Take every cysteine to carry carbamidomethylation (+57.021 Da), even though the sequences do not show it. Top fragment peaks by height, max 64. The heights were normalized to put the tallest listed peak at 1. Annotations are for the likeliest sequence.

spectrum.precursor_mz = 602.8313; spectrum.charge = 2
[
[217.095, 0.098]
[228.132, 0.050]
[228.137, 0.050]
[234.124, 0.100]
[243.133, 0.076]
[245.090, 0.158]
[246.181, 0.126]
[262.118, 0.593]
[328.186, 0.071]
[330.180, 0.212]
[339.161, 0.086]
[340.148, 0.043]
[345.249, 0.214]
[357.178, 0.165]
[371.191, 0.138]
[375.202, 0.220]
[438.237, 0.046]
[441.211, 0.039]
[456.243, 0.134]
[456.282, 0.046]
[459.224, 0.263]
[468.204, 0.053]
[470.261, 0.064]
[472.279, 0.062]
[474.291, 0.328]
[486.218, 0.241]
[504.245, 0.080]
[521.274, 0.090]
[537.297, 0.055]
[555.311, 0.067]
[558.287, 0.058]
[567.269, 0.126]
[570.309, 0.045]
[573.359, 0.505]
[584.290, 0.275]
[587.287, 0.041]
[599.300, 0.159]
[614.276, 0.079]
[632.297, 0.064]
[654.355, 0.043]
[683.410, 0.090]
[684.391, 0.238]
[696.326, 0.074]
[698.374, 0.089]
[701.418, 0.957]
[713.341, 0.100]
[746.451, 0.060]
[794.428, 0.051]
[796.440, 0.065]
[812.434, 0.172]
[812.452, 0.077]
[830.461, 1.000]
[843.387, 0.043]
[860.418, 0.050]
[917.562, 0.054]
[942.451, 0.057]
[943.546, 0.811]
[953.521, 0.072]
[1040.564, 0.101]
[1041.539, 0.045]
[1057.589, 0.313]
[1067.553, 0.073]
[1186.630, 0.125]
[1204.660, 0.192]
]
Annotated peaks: {"a(2)": 234.124, "LE internal": 243.133, "b(2)-NH3": 245.090, "y(2)": 246.181, "b(2)": 262.118, "VEV internal": 328.186, "y(3)": 345.249, "NLE internal": 357.178, "LEQ internal": 371.191, "b(3)": 375.202, "QVEV internal": 456.243, "y(4)-H2O": 456.282, "LEQV internal": 470.261, "y(8)++": 472.279, "y(4)": 474.291, "EQVE internal": 486.218, "b(4)": 504.245, "y(5)": 573.359, "y(6)-H2O": 683.410, "y(6)-NH3": 684.391, "y(6)": 701.418, "y(7)-H2O": 812.452, "y(7)": 830.461, "b(7)-NH3": 843.387, "b(7)": 860.418, "b(8)-NH3": 942.451, "y(8)": 943.546, "y(9)-NH3": 1040.564, "y(9)": 1057.589, "parent": 1204.660}
Peptide matches:
  FNLEQVEVVK (99%)
Modified residues: none
Calculated mass: 1203.6499 Da
Precursor error: -1.6 ppm
Share of listed intensity explained: 71%
Bond coverage: 8 of 9
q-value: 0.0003
Neutral mass: 1203.648 Da
Termini: one end was not made by the enzyme

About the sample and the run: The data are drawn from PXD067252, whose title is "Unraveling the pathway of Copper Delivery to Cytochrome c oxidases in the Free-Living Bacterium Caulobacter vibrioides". The sample under study is from Caulobacter vibrioides NA1000. Recorded for this sample: strain: NA1000; material: whole cells. Peptides were produced with trypsin as the protease. Instrument for these spectra: timsTOF Pro.